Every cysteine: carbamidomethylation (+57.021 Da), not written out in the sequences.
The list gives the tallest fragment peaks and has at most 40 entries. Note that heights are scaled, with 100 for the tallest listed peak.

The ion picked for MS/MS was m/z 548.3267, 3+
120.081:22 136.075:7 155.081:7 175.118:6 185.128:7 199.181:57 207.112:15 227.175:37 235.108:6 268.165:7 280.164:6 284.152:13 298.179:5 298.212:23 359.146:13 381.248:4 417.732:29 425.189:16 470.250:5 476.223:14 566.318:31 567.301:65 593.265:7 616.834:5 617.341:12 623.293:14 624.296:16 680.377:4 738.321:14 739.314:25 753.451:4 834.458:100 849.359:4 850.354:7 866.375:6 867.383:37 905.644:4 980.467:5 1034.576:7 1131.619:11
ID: LLALTPSLPGLPASHR - 0.99
Modified residues: none
Calculated monoisotopic mass: 1641.9566 Da
Share of listed intensity explained: 62%
Bonds covered: 10 of 15
Protein's organism: Homo sapiens
Observed mass: 1641.958 Da
Interpreted peaks:
y8	834.458
y5	567.301
a2	199.181
b2	227.175
y11^2	566.318
y8^2	417.732
b3	298.212
y5^2	284.152
y11	1131.619
int. LA	185.128
int. PG	155.081
y10	1034.576
int. LPG	268.165
y1	175.118
y12^2	616.834
y4	470.250
y6	680.377
int. LPGL	381.248

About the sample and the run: In terms of species, the sample is from Homo sapiens. Fragmentation | HCD.